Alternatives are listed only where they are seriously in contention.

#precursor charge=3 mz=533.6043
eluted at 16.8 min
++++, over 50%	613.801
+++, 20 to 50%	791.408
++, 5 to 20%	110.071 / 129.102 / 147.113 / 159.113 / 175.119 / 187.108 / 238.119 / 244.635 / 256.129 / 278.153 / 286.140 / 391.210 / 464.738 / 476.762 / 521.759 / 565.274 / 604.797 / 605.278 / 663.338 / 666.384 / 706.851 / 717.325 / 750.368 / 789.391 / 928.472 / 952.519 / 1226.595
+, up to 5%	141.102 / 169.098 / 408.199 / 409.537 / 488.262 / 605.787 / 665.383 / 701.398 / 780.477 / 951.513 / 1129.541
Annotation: 110.071 H immonium; 159.113 a2; 169.098 b2-18; 175.119 y1; 187.108 b2; 256.129 b3-18; 464.738 y8^2; 521.759 y9^2; 565.274 y10^2; 604.797 y11-18^2; 613.801 y11^2; 663.338 y12^2; 706.851 y13^2; 750.368 y14^2; 791.408 y7; 928.472 y8; 1129.541 y10; 1226.595 y11
Sequence: VSSVPSNHGESIVMR (prob. 99%)
Modified residues: none
Formula: C66H111N21O23S
Error: +1.8 ppm
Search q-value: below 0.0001
Organism: Akkermansia muciniphila
Observed mass: 1597.791 Da
Stretches of unproven order: G9-M14

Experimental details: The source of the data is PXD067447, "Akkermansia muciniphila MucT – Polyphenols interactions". The sample derives from Akkermansia muciniphila ATCC BAA-835. Sample conditions: strain: MucT (ATCC BAA-835); material: cells; medium: basal medium; treatment: vehicle control; time: 12 h. The proteins had been digested by trypsin. The peptide ions were fragmented by HCD; the mass spectrometer was Orbitrap Exploris 480.